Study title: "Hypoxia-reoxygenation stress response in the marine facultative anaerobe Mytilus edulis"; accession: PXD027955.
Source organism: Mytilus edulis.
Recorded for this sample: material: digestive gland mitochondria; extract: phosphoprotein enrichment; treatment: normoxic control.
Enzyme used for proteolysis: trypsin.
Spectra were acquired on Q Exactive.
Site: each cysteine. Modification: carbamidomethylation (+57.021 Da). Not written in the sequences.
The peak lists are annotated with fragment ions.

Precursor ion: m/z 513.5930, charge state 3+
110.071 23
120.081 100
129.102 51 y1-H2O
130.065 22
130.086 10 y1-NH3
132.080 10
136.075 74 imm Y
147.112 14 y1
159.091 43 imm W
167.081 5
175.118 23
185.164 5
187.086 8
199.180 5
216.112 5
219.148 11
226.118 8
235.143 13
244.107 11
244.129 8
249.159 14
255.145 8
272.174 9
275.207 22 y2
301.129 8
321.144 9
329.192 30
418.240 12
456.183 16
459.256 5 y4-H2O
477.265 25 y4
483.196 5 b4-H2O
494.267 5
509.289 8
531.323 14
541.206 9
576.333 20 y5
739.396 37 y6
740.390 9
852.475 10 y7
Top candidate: QEGWWLYVSDKK
Confidence: 0.99
Modified residues: none | Calculated monoisotopic mass: 1537.7565 Da | Precursor mass error: +0.4 ppm | Matched intensity: 44% | Cleavages seen: 6 of 11 | Species: Mytilus edulis | Observed mass: 1537.757 Da